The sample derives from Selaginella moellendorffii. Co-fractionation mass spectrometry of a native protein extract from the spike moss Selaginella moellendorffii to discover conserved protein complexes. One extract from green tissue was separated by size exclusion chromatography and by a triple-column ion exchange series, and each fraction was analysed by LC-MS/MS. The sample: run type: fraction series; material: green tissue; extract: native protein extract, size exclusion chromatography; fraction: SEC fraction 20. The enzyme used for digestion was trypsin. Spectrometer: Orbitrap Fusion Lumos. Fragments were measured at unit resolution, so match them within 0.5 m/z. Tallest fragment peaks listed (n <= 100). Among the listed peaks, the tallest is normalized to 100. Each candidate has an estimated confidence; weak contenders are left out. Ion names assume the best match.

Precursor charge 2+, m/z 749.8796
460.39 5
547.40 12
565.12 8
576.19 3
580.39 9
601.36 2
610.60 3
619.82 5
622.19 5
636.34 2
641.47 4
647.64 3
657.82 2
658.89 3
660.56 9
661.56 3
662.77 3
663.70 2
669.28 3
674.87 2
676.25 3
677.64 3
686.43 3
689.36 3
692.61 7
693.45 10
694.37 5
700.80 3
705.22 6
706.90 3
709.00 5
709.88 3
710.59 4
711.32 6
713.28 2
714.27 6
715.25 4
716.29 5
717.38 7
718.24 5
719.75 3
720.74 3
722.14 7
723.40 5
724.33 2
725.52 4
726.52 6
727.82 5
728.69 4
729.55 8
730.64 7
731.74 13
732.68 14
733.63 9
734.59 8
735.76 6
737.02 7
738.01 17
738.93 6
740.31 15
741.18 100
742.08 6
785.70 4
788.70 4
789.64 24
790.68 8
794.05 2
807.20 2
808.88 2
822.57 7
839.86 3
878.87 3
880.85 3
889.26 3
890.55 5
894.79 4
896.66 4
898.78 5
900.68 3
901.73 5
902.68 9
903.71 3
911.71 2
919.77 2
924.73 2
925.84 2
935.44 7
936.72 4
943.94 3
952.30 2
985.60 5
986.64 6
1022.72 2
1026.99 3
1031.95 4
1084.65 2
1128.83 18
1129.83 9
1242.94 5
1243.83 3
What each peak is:
460.39: y4
547.40: y5 +S
660.56: y6 +I
789.64: y7 +E
902.68: y8 +I
1128.83: y10 +PE
565.12: y10++
710.59: b6
580.39: b5-NH3
693.45: b6-NH3
822.57: b7-NH3
741.18: precursor-H2O++
661.56: y6 M+1
694.37: b6-NH3 M+1
790.68: y7 M+1
903.71: y8 M+1
1129.83: y10 M+1
Possible identities:
1) QQNPEIEISGEVR, 99%
Error: +1.5 ppm | Explained intensity: 39% | Order not shown by the fragments: Q1-N3, P4-E5, G10-R13